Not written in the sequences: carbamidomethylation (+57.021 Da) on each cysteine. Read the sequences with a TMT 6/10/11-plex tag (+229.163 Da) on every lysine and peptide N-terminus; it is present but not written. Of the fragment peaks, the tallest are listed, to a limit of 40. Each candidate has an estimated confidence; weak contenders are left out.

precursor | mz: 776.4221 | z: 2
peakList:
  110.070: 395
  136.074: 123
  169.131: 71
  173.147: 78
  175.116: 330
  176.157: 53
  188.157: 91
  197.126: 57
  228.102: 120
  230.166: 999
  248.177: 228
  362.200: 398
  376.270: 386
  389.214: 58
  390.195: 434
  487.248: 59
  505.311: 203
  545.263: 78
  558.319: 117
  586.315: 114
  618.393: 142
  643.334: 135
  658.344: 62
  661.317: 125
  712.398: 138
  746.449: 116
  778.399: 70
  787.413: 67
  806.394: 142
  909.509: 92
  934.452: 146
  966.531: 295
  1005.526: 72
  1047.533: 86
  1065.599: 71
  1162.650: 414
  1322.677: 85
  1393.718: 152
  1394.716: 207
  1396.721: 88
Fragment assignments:
376.270,y1
505.311,y2
618.393,y3
746.449,y4
909.509,y5
966.531,y6
1065.599,y7
1162.650,y8
390.195,b1
487.248,b2
586.315,b3
643.334,b4
806.394,b5
934.452,b6
1047.533,b7
362.200,a1
558.319,a3
778.399,a5
169.131,internal PV-28
197.126,internal PV
545.263,internal PVGYQ
658.344,internal PVGYQL
136.074,Imm-Y
230.166,intact tag
Peptide candidates:
1. CPVGYQLEK (99%)
Mods: only the fixed ones | Chemical formula: C64[13C]8H116N14[15N]2O19S | Calculated mass: 1550.8532 Da | Precursor mass error: -15.2 ppm | Backbone bonds with an ion: 8 of 8 | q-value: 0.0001 | Taxon: Mus musculus | Measured neutral mass: 1550.830 Da

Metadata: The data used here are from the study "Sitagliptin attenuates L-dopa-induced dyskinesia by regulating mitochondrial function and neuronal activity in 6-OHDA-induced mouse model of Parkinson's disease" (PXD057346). Taxonomy: Mus musculus. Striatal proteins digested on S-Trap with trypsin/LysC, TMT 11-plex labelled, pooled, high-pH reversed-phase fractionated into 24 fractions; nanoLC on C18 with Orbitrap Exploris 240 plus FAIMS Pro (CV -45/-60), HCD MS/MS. Recorded for this sample: run type: fraction series; material: striatum; mixed conditions: vehicle + L-dopa and sitagliptin + L-dopa; fraction: fraction 01. The sample was digested using trypsin. MS instrument: Orbitrap Exploris 240 | fragmentation: HCD.